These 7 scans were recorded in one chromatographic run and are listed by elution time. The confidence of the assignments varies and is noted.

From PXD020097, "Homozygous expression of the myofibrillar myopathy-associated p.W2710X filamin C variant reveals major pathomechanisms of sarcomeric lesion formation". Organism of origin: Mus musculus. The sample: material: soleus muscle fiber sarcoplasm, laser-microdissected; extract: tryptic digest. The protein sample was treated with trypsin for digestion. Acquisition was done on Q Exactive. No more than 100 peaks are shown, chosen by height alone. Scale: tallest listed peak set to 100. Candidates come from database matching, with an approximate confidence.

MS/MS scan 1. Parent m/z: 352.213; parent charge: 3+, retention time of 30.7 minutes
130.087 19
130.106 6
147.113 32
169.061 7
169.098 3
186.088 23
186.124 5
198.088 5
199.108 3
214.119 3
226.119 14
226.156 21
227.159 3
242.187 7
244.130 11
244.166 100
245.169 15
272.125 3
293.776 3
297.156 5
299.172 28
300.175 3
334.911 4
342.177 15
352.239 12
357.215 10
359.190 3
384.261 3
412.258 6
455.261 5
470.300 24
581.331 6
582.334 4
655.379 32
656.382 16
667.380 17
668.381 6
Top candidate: [Carbamidomethyl]-VGQLLKDPK (prob. 0.75)
Identified fragments:
130.087 → y1-NH3
147.113 → y1
186.088 → internal GQ
186.124 → a2
214.119 → b2
226.156 → y2-H2O
227.159 → y2-H2O isotope
242.187 → internal LK
244.130 → internal KD
244.166 → y2
245.169 → y2 isotope
299.172 → internal GQL
300.175 → internal GQL isotope
342.177 → b3
357.215 → internal LKD
359.190 → y3
412.258 → y7-H2O^2
455.261 → b4
470.300 → internal LLKD

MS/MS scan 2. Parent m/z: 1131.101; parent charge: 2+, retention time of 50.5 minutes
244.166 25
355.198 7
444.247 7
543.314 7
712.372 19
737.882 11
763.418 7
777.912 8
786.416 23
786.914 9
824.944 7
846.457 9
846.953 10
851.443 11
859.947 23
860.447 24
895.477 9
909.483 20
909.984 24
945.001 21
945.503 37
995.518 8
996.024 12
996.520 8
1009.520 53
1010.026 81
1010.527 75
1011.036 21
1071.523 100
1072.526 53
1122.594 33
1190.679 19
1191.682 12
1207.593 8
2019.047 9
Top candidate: IEAQNRPFDAK[Methyl]TSVFVAEPK (prob. 0.35)
Identified fragments:
244.166 → y2
355.198 → y3-H2O
444.247 → y4
543.314 → y5
712.372 → b6
786.416 → b14^2
786.914 → b14^2 isotope
859.947 → b15^2
860.447 → b15^2 isotope
909.483 → b16^2
909.984 → b16^2 isotope
945.001 → b17^2
945.503 → b17^2 isotope
1009.520 → b18^2
1010.026 → b18^2 isotope
1010.527 → b18^2 2nd isotope
1011.036 → b18^2 3rd isotope
1071.523 → b9
1072.526 → b9 isotope
1122.594 → prec-NH3^2
1190.679 → y11
1191.682 → y11 isotope

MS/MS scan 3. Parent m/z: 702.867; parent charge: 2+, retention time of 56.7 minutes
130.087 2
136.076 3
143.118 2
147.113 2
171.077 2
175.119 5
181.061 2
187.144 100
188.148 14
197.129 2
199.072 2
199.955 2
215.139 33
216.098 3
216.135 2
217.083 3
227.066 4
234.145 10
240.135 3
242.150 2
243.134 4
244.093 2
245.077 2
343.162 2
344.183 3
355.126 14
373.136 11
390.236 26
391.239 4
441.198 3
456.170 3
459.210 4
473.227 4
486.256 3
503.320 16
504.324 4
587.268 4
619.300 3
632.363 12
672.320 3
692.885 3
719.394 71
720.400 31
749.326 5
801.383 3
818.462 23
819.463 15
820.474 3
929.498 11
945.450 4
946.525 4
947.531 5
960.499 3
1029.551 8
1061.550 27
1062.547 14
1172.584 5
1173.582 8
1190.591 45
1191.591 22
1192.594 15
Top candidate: TLEDQVSELK[Formyl]SK (prob. 0.90)
Matched intensity: 89%
Backbone bonds with an ion: 10 of 11
Identified fragments:
130.087 → y1-NH3
147.113 → y1
187.144 → a2
188.148 → a2 isotope
197.129 → b2-H2O
199.072 → internal SE-H2O
215.139 → b2
216.098 → internal DQ-CO
216.135 → y2-H2O
217.083 → internal SE
227.066 → internal ED-H2O
234.145 → y2
243.134 → internal LE
244.093 → internal DQ
245.077 → internal ED
343.162 → internal DQV
344.183 → b3
355.126 → internal EDQ-H2O
373.136 → internal EDQ
390.236 → y3
391.239 → y3 isotope
441.198 → b4-H2O
459.210 → b4
486.256 → internal SELK[Formyl]
503.320 → y4
504.324 → y4 isotope
587.268 → b5
632.363 → y5
719.394 → y6
720.400 → y6 isotope
818.462 → y7
819.463 → y7 isotope
820.474 → y7 2nd isotope
929.498 → y8-NH3
946.525 → y8
1061.550 → y9
1062.547 → y9 isotope
1172.584 → y10-H2O
1190.591 → y10
1191.591 → y10 isotope
1192.594 → y10 2nd isotope

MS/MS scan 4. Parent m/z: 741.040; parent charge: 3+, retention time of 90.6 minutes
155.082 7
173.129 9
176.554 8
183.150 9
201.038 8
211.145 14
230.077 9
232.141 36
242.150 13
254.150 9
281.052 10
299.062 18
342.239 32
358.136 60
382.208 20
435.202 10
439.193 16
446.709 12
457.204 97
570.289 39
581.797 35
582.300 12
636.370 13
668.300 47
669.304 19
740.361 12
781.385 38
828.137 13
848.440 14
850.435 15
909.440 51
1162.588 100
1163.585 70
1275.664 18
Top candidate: [Carbamidomethyl]-DGQVISTSTLPGVQISFSDGR (prob. 0.75)
Identified fragments:
155.082 → internal PG
183.150 → internal LP-CO
211.145 → internal LP
230.077 → b2
232.141 → y2
242.150 → internal QI
254.150 → internal PGV
358.136 → b3
382.208 → internal PGVQ
439.193 → b4-H2O
446.709 → y8-NH3^2
457.204 → b4
570.289 → b5
581.797 → y11^2
582.300 → y11^2 isotope
668.300 → y6
669.304 → y6 isotope
781.385 → y7
909.440 → y8
1162.588 → y11
1163.585 → y11 isotope
1275.664 → y12

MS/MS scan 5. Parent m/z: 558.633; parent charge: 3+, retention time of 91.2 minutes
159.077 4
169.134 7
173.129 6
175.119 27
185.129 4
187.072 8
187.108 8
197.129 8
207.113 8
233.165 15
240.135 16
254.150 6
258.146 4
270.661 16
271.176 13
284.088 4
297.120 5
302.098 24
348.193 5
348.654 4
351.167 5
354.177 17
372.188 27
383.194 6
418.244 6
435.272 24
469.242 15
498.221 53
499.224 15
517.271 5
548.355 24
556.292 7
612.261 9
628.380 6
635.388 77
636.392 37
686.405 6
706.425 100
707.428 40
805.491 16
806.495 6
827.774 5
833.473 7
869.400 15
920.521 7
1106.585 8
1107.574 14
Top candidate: [Carbamidomethyl]-VTNPVGEDVASIFLR (prob. 0.75)
Identified fragments:
159.077 → internal AS
169.134 → internal PV-CO
175.119 → y1
187.072 → internal GE
197.129 → internal PV
240.135 → b2-H2O
254.150 → internal PVG
258.146 → b2
271.176 → y2-NH3
284.088 → internal GED-H2O
302.098 → internal GED
348.193 → internal SIF
354.177 → b3-H2O
372.188 → b3
383.194 → internal PVGE
418.244 → y3-NH3
435.272 → y3
469.242 → b4
498.221 → internal PVGED
499.224 → internal PVGED isotope
548.355 → y4
635.388 → y5
636.392 → y5 isotope
706.425 → y6
707.428 → y6 isotope
805.491 → y7
806.495 → y7 isotope
869.400 → b8
920.521 → y8
1106.585 → y10

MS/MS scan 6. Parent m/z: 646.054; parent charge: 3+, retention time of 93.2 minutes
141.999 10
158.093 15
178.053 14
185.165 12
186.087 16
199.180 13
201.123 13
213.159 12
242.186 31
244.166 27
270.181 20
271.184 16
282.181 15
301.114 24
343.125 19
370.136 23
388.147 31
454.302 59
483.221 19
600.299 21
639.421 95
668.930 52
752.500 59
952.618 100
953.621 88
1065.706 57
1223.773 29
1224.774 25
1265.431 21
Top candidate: [Carbamidomethyl]-AGDSIVLSAISILGKPLPK (prob. 0.70)
Identified fragments:
158.093 → a2
185.165 → internal IV-CO
186.087 → b2
201.123 → internal SI
213.159 → internal IV
244.166 → y2
301.114 → b3
370.136 → b4-H2O
388.147 → b4
454.302 → y4
483.221 → b5-H2O
600.299 → b6
639.421 → y6
668.930 → y13^2
752.500 → y7
952.618 → y9
953.621 → y9 isotope
1065.706 → y10
1223.773 → y12
1224.774 → y12 isotope

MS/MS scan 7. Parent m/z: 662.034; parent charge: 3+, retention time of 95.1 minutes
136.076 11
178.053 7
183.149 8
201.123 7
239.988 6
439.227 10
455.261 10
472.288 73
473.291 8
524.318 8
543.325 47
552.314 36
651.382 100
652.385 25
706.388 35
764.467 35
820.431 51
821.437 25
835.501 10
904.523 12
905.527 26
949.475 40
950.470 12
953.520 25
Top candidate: [Carbamidomethyl]-LPNGLVIASLENYAPLSR (prob. 0.75)
Identified fragments:
136.076 → imm Y
201.123 → internal SL
439.227 → b4
455.261 → y4-NH3
472.288 → y4
473.291 → y4 isotope
524.318 → a5
543.325 → y5
552.314 → b5
651.382 → b6
652.385 → b6 isotope
706.388 → y6
764.467 → b7
820.431 → y7
821.437 → y7 isotope
835.501 → b8
904.523 → b9-H2O
949.475 → y8